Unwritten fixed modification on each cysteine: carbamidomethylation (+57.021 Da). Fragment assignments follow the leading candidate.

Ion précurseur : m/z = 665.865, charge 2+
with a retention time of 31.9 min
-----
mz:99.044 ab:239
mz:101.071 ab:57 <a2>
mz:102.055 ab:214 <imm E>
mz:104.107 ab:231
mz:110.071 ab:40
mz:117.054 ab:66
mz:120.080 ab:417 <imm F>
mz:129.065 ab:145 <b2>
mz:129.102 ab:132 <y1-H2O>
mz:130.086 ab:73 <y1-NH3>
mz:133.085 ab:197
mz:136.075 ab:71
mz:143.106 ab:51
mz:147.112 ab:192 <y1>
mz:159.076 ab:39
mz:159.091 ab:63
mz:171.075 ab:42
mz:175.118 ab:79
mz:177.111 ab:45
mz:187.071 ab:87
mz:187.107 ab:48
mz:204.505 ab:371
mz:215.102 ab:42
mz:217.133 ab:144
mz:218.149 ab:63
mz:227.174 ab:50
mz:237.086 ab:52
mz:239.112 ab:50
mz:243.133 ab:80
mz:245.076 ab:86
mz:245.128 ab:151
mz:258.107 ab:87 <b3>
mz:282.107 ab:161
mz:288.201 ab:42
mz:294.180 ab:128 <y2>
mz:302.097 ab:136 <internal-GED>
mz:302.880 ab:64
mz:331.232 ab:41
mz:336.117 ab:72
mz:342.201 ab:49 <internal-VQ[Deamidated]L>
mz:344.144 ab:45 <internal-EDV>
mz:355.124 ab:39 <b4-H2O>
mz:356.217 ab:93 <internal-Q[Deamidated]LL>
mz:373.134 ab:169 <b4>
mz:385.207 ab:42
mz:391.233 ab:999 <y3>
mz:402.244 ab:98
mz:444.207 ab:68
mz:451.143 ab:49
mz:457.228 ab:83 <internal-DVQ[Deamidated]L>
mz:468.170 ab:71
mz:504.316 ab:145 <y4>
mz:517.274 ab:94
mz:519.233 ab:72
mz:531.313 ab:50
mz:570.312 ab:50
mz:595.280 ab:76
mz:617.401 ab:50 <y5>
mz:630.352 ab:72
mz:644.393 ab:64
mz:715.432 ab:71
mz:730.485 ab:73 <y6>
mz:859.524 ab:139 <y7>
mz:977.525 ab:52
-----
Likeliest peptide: AGEDVQ[Deamidated]LLIPFK
Est. probability: 99%
PTMs: deamidation on Q6; Formula: C62H99N13O19; Theoretical neutral mass: 1329.7180 Da; Cleavages seen: 10 of 11; Species: Mus musculus; Measured neutral mass: 1329.715 Da

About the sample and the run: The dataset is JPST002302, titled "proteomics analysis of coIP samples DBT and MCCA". Species: Mus musculus. Sample details: genotype: wild type; treatment: anti-MCCA antibody pull-down. Digestion: trypsin. The instrument in this experiment was Q Exactive; ions were fragmented by HCD.